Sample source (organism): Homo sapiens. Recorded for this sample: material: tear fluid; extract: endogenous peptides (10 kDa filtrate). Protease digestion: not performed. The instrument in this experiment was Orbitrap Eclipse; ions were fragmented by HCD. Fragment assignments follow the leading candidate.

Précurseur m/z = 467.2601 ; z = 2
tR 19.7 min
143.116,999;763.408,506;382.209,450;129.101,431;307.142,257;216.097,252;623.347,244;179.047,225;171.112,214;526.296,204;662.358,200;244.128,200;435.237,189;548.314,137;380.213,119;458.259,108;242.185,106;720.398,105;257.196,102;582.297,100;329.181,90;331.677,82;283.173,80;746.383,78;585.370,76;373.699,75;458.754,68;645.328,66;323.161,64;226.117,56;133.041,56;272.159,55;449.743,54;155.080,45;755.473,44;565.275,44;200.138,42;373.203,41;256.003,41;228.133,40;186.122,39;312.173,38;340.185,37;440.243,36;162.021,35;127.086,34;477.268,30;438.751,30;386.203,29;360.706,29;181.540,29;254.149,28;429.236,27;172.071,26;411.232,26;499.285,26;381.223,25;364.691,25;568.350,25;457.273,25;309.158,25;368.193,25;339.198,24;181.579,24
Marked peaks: 133.041 = immonium C(cam); 143.116 = a2; 171.112 = b2; 179.047 = y1; 200.138 = int NL-CO; 216.097 = int TN; 228.133 = int NL; 242.185 = int LK; 254.149 = b3-H2O; 257.196 = int KK; 272.159 = b3; 307.142 = y2; 329.181 = int ITN; 368.193 = b4-H2O; 373.203 = y6-H2O++; 373.699 = y6-NH3++; 382.209 = y6++; 386.203 = b4; 435.237 = y3; 438.751 = y7++; 457.273 = int TNLK; 458.259 = prec-H2O++; 499.285 = b5; 548.314 = y4; 662.358 = y5; 746.383 = y6-NH3; 755.473 = b7; 763.408 = y6
Proposed sequence: GITNLKKC(+57.02) [99%]
PTMs: carbamidomethylation on C8
Error: -6.1 ppm
Bond coverage: 7 of 7
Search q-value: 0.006
Source protein: Lactotransferrin (LTF, P02788)
Protein's organism: Homo sapiens
Order not shown by the fragments: none
Likely also present: GNKPQGPPPPGKPQ, charge 3, m/z 466.92; its peaks: 172.071 = b2; 244.128 = y2; 526.296 = y5; 582.297 = b6; 623.347 = y6; 720.398 = y7